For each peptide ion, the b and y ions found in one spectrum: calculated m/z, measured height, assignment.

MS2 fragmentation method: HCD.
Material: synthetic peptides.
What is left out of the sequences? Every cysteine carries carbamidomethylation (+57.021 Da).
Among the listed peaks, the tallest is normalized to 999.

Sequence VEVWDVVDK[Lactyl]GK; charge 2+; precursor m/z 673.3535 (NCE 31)
[147.113,119] "y1"
[204.134,95] "y2"
[229.118,999] "b2"
[328.187,204] "b3"
[359.211,13] "y6^2+"
[404.250,218] "y3"
[509.764,17] "y8^2+"
[519.277,207] "y4"
[559.298,20] "y9^2+"
[618.346,204] "y5"
[629.293,59] "b5"
[717.414,133] "y6"
[728.361,43] "b6"
[832.441,285] "y7"
[1018.520,290] "y8"
[1117.589,112] "y9"
[1246.631,12] "y10"

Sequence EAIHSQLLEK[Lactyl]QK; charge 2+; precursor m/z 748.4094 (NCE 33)
[147.113,184] "y1"
[201.087,303] "b2"
[275.171,159] "y2"
[314.171,35] "b3"
[451.230,284] "b4"
[475.287,415] "y3"
[538.262,122] "b5"
[591.828,782] "y9^2+"
[604.330,317] "y4"
[648.370,102] "y10^2+"
[666.321,178] "b6"
[683.888,28] "y11^2+"
[717.414,263] "y5"
[779.405,230] "b7"
[830.498,213] "y6"
[892.489,162] "b8"
[958.557,210] "y7"
[1021.531,304] "b9"
[1045.589,999] "y8"
[1182.648,313] "y9"
[1221.647,97] "b10"
[1349.706,49] "b11"

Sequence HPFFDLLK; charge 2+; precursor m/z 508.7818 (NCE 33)
[147.113,850] "y1"
[235.119,770] "b2"
[260.197,322] "y2"
[373.281,273] "y3"
[440.252,291] "y7^2+"
[529.256,89] "b4"
[635.376,235] "y5"
[644.283,293] "b5"
[757.367,285] "b6"
[782.445,341] "y6"
[870.451,106] "b7"
[879.497,999] "y7"

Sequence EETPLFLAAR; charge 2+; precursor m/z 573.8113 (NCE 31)
[175.119,850] "y1"
[246.156,132] "y2"
[259.092,359] "b2"
[317.193,465] "y3"
[360.140,77] "b3"
[394.245,183] "y7^2+"
[430.277,340] "y4"
[444.769,89] "y8^2+"
[577.346,636] "y5"
[690.430,209] "y6"
[787.482,999] "y7"
[888.530,215] "y8"
[1017.573,40] "y9"

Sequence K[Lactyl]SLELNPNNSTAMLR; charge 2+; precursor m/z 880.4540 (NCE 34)
[175.119,148] "y1"
[288.155,173] "b2"
[288.203,72] "y2"
[401.239,220] "b3"
[419.243,39] "y3"
[490.281,33] "y4"
[502.253,32] "y9^2+"
[530.282,95] "b4"
[591.328,39] "y5"
[643.366,37] "b5"
[678.360,53] "y6"
[792.403,41] "y7"
[906.446,49] "y8"
[1003.499,999] "y9"
[1117.542,492] "y10"
[1230.626,272] "y11"
[1359.669,148] "y12"
[1472.753,55] "y13"
[1559.785,61] "y14"

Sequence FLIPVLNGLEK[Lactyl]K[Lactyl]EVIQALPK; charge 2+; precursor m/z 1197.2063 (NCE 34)
[147.113,145] "y1"
[244.166,999] "y2"
[261.160,957] "b2"
[556.345,164] "y5"
[669.429,170] "y6"
[897.540,141] "y8"

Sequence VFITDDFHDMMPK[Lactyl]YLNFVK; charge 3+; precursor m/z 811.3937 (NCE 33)
[147.113,396] "y1"
[197.128,206] "y3^2+"
[246.181,233] "y2"
[247.144,979] "b2"
[393.250,199] "y3"
[507.293,324] "y4"
[540.808,227] "y8^2+"
[620.377,149] "y5"
[783.440,271] "y6"
[797.891,196] "y12^2+"
[871.426,67] "y13^2+"
[983.556,142] "y7"
[1036.976,160] "y16^2+"
[1080.609,999] "y8"
[1090.484,112] "b9"
[1093.518,175] "y17^2+"
[1094.000,224] "b17^2+"
[1167.053,69] "y18^2+"
[1211.649,171] "y9"
[1221.525,130] "b10"
[1342.690,162] "y10"
[1457.717,182] "y11"
[1594.776,79] "y12"

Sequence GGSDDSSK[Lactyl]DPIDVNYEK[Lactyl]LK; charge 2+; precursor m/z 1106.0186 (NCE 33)
[115.050,13] "b2"
[147.113,87] "y1"
[202.082,50] "b3"
[260.197,64] "y2"
[317.109,80] "b4"
[432.136,103] "b5"
[460.313,284] "y3"
[519.168,79] "b6"
[589.356,200] "y4"
[606.200,34] "b7"
[752.419,192] "y5"
[806.316,40] "b8"
[866.462,312] "y6"
[921.343,86] "b9"
[965.530,234] "y7"
[1080.557,309] "y8"
[1131.480,32] "b11"
[1193.641,74] "y9"
[1290.694,999] "y10"
[1345.575,21] "b13"
[1405.721,311] "y11"
[1605.837,72] "y12"
[1692.869,31] "y13"
[1779.901,35] "y14"

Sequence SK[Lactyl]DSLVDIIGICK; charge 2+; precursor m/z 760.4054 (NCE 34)
[147.113,146] "y1"
[288.155,999] "b2"
[403.182,828] "b3"
[477.249,241] "y4"
[490.214,214] "b4"
[603.298,79] "b5"
[817.394,61] "b7"
[930.478,42] "b8"

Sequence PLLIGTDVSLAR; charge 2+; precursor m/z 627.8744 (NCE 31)
[175.119,339] "y1"
[211.144,999] "b2"
[246.156,20] "y2"
[324.228,606] "b3"
[359.240,11] "y3"
[381.211,11] "y7^2+"
[437.312,86] "b4"
[446.272,92] "y4"
[545.341,121] "y5"
[579.348,9] "y11^2+"
[660.367,80] "y6"
[710.408,9] "b7"
[761.415,113] "y7"
[818.437,812] "y8"
[896.509,557] "b9"
[931.521,714] "y9"
[1044.605,688] "y10"
[1157.689,120] "y11"